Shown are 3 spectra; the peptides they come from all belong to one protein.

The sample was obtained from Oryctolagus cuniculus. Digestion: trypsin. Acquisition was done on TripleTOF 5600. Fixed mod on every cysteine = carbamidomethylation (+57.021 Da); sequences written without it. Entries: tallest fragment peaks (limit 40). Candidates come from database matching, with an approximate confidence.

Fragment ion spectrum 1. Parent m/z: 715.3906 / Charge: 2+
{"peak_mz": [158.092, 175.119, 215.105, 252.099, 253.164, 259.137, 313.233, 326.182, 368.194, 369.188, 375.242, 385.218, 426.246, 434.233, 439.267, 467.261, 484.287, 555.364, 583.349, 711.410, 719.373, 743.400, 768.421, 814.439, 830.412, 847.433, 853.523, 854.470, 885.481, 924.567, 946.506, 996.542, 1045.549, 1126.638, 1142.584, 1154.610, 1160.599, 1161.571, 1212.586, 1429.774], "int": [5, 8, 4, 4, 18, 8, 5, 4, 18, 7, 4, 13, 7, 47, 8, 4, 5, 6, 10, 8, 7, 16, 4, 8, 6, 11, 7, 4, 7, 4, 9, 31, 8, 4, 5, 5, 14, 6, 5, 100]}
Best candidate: IRDVVQGLDSATR (prob. 99%)
Assigned peaks: y1-17 at 158.092 | y1 at 175.119 | b2-17 at 253.164 | y2-17 at 259.137 | b3-17 at 368.194 | b3 at 385.218 | y4 at 434.233 | b4-17 at 467.261 | b4 at 484.287 | b5 at 583.349 | b6 at 711.410 | y7 at 719.373 | b7 at 768.421 | y8-17 at 830.412 | y8 at 847.433 | y9 at 946.506 | b9 at 996.542 | y10 at 1045.549 | y11-18 at 1142.584 | b11 at 1154.610 | y11 at 1160.599 | precursor at 1429.774

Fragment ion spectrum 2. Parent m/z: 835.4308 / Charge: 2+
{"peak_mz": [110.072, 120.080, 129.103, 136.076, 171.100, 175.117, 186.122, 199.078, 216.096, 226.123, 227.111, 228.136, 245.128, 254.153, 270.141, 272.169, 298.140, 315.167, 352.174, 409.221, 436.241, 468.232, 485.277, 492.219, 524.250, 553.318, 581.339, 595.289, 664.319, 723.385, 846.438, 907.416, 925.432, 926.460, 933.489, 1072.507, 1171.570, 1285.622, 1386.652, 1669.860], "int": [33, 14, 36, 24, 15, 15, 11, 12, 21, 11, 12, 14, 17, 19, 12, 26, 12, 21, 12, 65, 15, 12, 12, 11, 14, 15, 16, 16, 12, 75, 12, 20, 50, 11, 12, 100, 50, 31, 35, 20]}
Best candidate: LGITNVFSDKADFSR (prob. 99%)
Assigned peaks: immonium F at 120.080 | y1 at 175.117 | internal-TN at 216.096 | y2-17 at 245.128 | internal-TNV at 315.167 | y3 at 409.221 | y4 at 524.250 | b6-17 at 581.339 | y5 at 595.289 | y6 at 723.385 | y8-18 at 907.416 | y8 at 925.432 | y9 at 1072.507 | y10 at 1171.570 | y11 at 1285.622 | y12 at 1386.652 | precursor at 1669.860

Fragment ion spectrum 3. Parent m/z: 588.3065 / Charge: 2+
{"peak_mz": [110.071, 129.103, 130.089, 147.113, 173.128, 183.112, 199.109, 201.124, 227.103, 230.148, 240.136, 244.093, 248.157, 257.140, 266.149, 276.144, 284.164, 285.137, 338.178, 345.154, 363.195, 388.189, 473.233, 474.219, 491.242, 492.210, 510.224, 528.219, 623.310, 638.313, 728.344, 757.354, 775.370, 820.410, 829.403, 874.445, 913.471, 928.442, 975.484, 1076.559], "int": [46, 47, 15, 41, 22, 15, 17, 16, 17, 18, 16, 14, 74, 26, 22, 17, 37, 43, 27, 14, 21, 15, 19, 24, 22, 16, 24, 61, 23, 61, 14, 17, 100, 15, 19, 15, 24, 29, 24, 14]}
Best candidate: VTTVHFQDTK (prob. 99%)
Assigned peaks: immonium H at 110.071 | y1-18 at 129.103 | y1-17 at 130.089 | y1 at 147.113 | a2 at 173.128 | b2-18 at 183.112 | b2 at 201.124 | y2-18 at 230.148 | internal-QD at 244.093 | y2 at 248.157 | b3-18 at 284.164 | y6(2+) at 388.189 | y4-18 at 473.233 | y4-17 at 474.219 | y4 at 491.242 | internal-FQDT at 492.210 | internal-HFQD at 528.219 | y5 at 638.313 | y6-18 at 757.354 | y6 at 775.370 | y7 at 874.445 | b8 at 928.442 | y8 at 975.484

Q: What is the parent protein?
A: Serpin domain-containing protein (U3KMJ3).

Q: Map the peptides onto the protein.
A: VTTVHFQDTK (164-173), IRDVVQGLDSATR (191-203), LGITNVFSDKADFSR (328-342).

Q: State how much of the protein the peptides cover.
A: Residues covered: 38; residues in the protein: 357; coverage: 11%.